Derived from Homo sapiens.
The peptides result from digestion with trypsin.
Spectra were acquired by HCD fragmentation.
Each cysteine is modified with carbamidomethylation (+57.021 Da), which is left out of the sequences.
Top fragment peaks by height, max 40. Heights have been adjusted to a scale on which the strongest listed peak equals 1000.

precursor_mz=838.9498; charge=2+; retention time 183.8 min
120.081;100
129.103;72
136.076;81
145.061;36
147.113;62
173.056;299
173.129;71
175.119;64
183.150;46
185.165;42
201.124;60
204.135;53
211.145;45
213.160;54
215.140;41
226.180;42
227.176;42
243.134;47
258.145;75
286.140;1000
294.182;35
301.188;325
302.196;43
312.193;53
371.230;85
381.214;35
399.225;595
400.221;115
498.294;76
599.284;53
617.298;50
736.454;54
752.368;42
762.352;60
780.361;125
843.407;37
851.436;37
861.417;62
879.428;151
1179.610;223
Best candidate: [Carbamyl]-ELLVPLTSSMYVPGK (prob. 99%)
Mods: carbamylation on the N-terminus | Monoisotopic mass: 1675.8855 Da | Share of listed intensity explained: 75% | Organism: Homo sapiens | Residues whose order the peaks leave open: P5-V12
Assignments:
120.081;100 = ?
129.103;72 = y1-H2O
136.076;81 = Imm-Y
145.061;36 = a1
147.113;62 = y1
173.056;299 = b1
173.129;71 = ?
175.119;64 = ?
183.150;46 = internal PL-CO
185.165;42 = internal LV-CO
201.124;60 = ?
204.135;53 = y2
211.145;45 = internal PL
213.160;54 = internal LV
215.140;41 = internal LT
226.180;42 = ?
227.176;42 = internal LL
243.134;47 = ?
258.145;75 = a2
286.140;1000 = b2
294.182;35 = internal PLT-H2O
301.188;325 = y3
302.196;43 = ?
312.193;53 = internal PLT
371.230;85 = a3
381.214;35 = b3-H2O
399.225;595 = b3
400.221;115 = ?
498.294;76 = b4
599.284;53 = ?
617.298;50 = internal PLTSSM
736.454;54 = ?
752.368;42 = ?
762.352;60 = ?
780.361;125 = ?
843.407;37 = ?
851.436;37 = ?
861.417;62 = ?
879.428;151 = ?
1179.610;223 = y11